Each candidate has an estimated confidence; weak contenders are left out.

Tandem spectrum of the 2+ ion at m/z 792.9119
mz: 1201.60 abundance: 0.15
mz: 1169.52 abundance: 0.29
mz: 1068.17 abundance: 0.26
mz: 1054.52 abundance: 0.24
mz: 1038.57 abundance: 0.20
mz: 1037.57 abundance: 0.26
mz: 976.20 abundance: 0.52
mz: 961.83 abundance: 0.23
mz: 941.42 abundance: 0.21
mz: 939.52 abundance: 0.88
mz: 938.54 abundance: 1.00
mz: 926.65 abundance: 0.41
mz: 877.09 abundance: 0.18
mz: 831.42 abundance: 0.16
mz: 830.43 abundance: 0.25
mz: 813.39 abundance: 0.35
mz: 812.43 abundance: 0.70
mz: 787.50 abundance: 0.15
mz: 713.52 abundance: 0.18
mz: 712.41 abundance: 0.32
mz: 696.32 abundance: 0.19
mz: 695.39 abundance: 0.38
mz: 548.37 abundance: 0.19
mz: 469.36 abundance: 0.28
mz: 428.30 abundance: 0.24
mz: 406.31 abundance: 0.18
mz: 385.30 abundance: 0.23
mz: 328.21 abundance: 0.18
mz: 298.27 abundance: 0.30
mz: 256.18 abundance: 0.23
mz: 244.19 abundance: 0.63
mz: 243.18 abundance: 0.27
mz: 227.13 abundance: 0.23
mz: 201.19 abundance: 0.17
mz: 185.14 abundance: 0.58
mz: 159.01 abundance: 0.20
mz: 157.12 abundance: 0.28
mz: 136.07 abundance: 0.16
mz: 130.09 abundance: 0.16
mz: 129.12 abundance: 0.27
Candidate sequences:
1) AALEYVPEPELEPK (confidence 0.90)
Modifications: none | Chemical formula: C73H113N15O24 | Explained intensity: 39% | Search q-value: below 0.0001 | Protein's organism: Mus musculus | Observed mass: 1583.809 Da | Residues the ladder does not order: A1-L3, P7-E8, P9-E12, P13-K14
Explained peaks: y8 938.54, y2 244.19, y6-NH3 695.39, y6 712.41, y4-NH3 469.36, y1-H2O 129.12, y9 1037.57, b4 385.30, y2-NH3 227.13, b3 256.18, y9 isotope 1038.57, y6-NH3 isotope 696.32, b5 548.37, y6 isotope 713.52, imm. Y 136.07

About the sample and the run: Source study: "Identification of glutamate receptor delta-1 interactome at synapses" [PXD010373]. The sample originates from Mus musculus. Experimental condition: strain: Swiss; material: brain synaptic membrane fraction; time: postnatal day 15; extract: immunoprecipitation, on-bead tryptic digest. Proteolytic enzyme: trypsin. MS instrument: Orbitrap Fusion Lumos | fragmentation: HCD. Low-resolution MS/MS; allow 0.5 m/z on fragment masses.